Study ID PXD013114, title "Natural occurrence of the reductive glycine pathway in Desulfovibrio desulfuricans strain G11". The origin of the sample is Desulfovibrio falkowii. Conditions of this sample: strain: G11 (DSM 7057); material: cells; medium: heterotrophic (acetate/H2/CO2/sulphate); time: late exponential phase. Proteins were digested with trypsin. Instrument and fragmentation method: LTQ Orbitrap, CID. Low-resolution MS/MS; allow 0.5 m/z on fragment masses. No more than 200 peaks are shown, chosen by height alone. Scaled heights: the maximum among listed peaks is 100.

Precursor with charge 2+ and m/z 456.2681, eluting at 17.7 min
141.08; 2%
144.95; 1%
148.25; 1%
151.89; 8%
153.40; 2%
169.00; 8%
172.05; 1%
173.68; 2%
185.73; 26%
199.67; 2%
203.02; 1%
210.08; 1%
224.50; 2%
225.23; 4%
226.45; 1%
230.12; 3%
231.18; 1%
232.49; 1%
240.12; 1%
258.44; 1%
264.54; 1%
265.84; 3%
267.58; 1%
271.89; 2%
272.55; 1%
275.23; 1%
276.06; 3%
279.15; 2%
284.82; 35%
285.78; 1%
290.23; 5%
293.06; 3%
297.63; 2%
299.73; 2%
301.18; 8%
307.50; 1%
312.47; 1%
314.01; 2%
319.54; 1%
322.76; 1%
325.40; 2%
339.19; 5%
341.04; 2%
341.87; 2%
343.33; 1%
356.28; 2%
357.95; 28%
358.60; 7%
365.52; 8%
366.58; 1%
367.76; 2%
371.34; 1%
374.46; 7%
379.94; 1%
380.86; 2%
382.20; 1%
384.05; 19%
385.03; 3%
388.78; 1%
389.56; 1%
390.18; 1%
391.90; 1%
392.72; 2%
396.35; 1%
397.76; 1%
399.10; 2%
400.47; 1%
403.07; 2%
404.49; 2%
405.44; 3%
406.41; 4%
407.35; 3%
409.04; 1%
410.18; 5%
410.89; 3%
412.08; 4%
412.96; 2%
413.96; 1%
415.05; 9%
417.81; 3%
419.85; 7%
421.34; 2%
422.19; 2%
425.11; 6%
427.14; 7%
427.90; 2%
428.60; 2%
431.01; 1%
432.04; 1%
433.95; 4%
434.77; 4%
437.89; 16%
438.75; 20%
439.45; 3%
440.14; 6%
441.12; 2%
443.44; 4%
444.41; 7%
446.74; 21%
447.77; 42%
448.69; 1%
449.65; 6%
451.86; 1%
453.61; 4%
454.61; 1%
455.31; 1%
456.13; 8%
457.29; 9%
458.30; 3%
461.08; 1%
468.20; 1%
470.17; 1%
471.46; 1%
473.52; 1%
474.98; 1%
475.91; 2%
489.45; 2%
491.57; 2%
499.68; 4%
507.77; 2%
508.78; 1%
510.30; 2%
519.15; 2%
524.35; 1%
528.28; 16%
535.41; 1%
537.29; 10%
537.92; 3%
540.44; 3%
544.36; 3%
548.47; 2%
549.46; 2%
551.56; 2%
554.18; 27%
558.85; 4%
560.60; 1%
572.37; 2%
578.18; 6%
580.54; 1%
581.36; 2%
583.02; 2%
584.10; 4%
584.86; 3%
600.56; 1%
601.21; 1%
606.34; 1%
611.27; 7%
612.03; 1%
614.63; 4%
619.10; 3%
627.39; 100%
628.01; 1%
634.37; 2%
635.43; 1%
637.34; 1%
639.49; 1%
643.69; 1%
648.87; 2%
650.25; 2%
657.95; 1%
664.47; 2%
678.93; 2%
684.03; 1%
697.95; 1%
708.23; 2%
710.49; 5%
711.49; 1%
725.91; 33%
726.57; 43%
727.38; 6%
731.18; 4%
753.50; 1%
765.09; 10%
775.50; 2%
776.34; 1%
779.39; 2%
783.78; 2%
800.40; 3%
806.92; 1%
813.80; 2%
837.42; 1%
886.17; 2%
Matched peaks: 301.18: y3+ | 357.95: y4+ | 528.28: y6+ | 627.39: y7+ | 726.57: y8+ | 284.82: b3+ | 384.05: b4+ | 554.18: b6+ | 611.27: b7+ | 169.00: b2-NH3+ | 537.29: b6-NH3+ | 385.03: b4+ isotope | 727.38: y8+ isotope
Ranking: {"GQVVAVGPGK": "99%"}
Mods: none | Elemental formula: C40H70N12O12 | Intensity explained: 37% | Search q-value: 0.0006 | Measured neutral mass: 910.522 Da